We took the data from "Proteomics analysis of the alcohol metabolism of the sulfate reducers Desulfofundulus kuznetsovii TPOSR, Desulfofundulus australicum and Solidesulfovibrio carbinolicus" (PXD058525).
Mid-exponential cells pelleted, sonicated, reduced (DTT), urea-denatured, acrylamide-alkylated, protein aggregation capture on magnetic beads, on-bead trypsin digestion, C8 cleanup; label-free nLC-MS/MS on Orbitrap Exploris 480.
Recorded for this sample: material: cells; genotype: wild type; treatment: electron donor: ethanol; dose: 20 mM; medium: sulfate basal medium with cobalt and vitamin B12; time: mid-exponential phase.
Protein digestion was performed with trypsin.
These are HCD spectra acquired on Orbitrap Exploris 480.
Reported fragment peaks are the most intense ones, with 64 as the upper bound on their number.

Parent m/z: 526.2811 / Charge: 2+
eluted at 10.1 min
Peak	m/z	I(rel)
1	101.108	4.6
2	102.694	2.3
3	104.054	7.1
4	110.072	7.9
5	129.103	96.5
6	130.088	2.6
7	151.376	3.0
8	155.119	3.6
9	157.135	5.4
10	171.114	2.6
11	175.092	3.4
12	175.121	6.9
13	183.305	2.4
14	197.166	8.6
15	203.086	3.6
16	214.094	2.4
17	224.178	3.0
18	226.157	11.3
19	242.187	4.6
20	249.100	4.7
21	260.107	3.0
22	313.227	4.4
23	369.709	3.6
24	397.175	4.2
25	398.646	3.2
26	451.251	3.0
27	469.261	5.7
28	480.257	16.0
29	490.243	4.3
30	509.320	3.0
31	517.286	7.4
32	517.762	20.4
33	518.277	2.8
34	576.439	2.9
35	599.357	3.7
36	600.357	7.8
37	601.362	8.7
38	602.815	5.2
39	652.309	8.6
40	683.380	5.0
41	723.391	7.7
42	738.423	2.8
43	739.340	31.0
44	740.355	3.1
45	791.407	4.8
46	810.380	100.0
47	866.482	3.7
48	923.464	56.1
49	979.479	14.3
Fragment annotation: {"y(1) +R": 175.121, "y(4) +FSA": 480.257, "y(6) +GD": 652.309, "y(7) +S": 739.340, "y(8) +A": 810.380, "y(9) +L": 923.464, "b(2) +KL": 242.187, "b(3) +A": 313.227, "y(8)-NH3++": 397.175, "b(2)-H2O": 224.178, "a(1)": 101.108, "precursor-H2O++": 517.286, "precursor-NH3++": 517.762}
Matches:
1. KLASGDFSAR (prob. 0.99)
Molecular formula: C45H74N14O15; Precursor mass error: +1.7 ppm; Share of listed intensity explained: 50%; Precursor neutral mass: 1050.548 Da